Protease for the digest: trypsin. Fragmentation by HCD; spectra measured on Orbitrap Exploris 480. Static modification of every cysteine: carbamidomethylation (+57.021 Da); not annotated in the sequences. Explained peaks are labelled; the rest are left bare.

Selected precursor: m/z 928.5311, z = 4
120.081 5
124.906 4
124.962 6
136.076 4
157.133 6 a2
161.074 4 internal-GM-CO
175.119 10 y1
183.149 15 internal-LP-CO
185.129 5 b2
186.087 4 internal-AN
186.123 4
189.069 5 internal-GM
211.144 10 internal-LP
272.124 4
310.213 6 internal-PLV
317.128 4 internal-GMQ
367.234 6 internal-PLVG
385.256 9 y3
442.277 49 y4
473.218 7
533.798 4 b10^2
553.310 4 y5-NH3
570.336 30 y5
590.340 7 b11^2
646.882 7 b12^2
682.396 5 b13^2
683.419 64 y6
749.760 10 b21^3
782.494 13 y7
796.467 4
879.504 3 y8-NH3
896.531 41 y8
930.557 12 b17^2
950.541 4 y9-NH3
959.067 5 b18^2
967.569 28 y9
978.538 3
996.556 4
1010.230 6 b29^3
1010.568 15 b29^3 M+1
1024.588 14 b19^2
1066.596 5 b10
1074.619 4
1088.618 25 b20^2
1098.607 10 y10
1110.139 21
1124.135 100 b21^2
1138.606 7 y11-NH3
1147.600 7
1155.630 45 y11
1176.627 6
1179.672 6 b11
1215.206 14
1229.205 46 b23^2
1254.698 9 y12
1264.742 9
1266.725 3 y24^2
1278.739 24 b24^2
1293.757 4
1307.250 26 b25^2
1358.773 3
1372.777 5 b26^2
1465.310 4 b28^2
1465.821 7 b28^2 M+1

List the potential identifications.
* ALAELPSREVLLAQVLRGMQAPLVGMANVLQGPIR	firm, 99%